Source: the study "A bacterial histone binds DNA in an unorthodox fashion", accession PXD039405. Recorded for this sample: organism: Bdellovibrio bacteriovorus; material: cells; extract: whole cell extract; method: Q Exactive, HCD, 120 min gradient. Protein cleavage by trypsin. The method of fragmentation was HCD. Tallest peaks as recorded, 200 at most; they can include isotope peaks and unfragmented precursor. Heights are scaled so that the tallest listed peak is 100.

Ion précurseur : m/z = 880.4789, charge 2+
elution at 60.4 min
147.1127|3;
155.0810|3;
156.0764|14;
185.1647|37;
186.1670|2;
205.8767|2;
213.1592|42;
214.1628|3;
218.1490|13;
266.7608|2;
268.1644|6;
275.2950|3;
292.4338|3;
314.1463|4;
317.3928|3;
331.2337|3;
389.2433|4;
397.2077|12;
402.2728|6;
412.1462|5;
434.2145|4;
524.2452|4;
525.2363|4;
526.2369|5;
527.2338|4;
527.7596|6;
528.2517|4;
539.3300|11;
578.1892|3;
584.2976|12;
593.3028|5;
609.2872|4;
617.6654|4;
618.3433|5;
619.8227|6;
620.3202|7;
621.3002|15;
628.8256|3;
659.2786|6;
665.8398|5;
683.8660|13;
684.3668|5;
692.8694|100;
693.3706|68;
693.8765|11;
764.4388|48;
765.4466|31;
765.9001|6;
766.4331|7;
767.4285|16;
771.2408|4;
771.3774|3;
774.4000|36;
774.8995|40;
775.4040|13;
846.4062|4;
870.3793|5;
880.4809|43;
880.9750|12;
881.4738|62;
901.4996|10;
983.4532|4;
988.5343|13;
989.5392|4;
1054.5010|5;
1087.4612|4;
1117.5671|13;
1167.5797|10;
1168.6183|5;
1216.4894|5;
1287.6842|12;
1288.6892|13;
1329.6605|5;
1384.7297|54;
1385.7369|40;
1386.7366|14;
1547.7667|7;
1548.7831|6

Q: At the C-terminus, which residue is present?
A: Lysine (K)

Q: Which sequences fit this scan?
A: VIYPGLESHPQHALAK
How sure: secure

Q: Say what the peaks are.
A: 692.87 y13^2; 693.37 y13^2 M+1; 1384.73 y13; 764.44 y7; 880.48 parent^2; 213.16 b2; 1385.74 y13 M+1; 774.90 y14^2 M+1; 185.16 a2; 774.40 y14^2; 765.45 y7 M+1; 621.30 int PGLESH; 1386.74 y13 M+2; 1117.57 y10; 218.15 y2; 683.87 y13-18^2; 775.40 y14^2 M+2; 988.53 y9; 1288.69 y12 M+1; 1287.68 y12; 880.98 parent^2 M+1; 397.21 int PGLE; 693.88 y13^2 M+2; 539.33 y5; 901.50 y8; 402.27 y4; 268.16 int PGL; 684.37 y13-18^2 M+1; 434.21 int PQHA; 989.54 y9 M+1; 331.23 y3; 155.08 int PG; 214.16 b2 M+1; 147.11 y1; 186.17 a2 M+1

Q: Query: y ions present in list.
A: y1, y2, y3, y4, y5, y7, y8, y9, y10, y12, y13 and y14.